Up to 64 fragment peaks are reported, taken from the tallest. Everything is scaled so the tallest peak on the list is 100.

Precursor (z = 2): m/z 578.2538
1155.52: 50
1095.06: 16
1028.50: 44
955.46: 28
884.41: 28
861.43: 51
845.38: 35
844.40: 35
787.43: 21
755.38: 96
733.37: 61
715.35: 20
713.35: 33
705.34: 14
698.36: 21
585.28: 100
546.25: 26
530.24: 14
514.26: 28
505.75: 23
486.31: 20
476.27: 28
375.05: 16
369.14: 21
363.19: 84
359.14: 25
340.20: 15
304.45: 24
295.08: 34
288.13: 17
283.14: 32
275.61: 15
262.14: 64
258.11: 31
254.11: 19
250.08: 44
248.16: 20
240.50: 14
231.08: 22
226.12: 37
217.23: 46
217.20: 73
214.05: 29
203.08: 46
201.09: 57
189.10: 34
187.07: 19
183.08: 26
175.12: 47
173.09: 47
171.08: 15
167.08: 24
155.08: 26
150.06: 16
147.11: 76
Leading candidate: M[+15.9949]M[+15.9949]QEQITDK - almost certain, 99%
PTMs: oxidation on M1 and oxidation on M2 | Elemental formula: C45H78N12O19S2 | Calculated mass: 1154.4948 Da | Explained intensity: 27% | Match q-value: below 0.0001 | Protein: Pre-mRNA-splicing factor CWC22 homolog (CWC22, Q9HCG8) | Residues: 141-149
Labelled peaks: 147.11 = y1, 231.08 = b2-CH4SO, 262.14 = y2, 295.08 = b2, 359.14 = b3-CH4SO, 363.19 = y3, 476.27 = y4, 546.25 = precursor-CH4SO++, 733.37 = y6, 844.40 = y7-NH3, 861.43 = y7

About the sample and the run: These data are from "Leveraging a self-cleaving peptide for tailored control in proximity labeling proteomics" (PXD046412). The sample was prepared from Homo sapiens. The study tests a T2A self-cleaving peptide and a non-cleavable mutant as matched controls for TurboID proximity labeling, so that the protein of interest is present in both experimental and control setups. It is applied to find interactors of the glucocorticoid receptor and the SARS-CoV-2 nucleocapsid and NSP7 proteins in doxycycline-inducible human cells. Enzymatic digestion was performed using trypsin. MS/MS acquired on Q Exactive HF. Peaks come from MaxQuant's processed lists, in which most multiply charged fragments are given as 1+.